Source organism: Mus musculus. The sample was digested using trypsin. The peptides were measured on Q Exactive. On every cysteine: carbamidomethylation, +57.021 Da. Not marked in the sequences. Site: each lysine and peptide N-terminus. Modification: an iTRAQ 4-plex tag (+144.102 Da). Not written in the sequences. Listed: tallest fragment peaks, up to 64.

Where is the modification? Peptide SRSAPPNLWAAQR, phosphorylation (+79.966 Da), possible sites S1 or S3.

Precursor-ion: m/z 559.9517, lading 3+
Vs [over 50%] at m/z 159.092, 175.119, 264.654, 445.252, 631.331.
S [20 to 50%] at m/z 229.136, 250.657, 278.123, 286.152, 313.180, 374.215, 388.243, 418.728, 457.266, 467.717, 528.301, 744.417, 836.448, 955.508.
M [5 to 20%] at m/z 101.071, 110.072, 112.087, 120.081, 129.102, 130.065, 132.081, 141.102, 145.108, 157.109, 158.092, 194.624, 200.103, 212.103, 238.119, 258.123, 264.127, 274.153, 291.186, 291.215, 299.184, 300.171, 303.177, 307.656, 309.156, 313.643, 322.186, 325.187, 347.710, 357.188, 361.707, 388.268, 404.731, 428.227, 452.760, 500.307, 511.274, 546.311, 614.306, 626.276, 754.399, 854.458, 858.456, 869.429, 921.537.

SRS(+79.97)APPNLWAAQR, with S3 as the site. It is S3, and not S1, that fits b2^2 at 194.624 and b2 at 388.243.

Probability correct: 0.98
Fragment matches:
175.119  y1
303.177  y2
374.215  y3
445.252  y4
631.331  y5
744.417  y6
858.456  y7
955.508  y8
388.243  b2
194.624  b2^2
278.123  b3^2
626.276  b4
313.643  b4^2
467.717  b7^2
157.109  y1-H2O
158.092  y1-NH3
286.152  y2-NH3
357.188  y3-NH3
428.227  y4-NH3
614.306  y5-NH3
307.656  y5-NH3^2
457.266  b3-H3PO4
229.136  b3-H3PO4^2
528.301  b4-H3PO4
264.654  b4-H3PO4^2
313.180  b5-H3PO4^2
361.707  b6-H3PO4^2
836.448  b7-H3PO4
418.728  b7-H3PO4^2
200.103  AQ internal
212.103  PN internal
258.123  WA internal
300.171  LW internal
309.156  PPN internal
325.187  PNL internal
101.071  Imm-Q
112.087  Imm-R-NH3
159.092  Imm-W
145.108  cleaved tag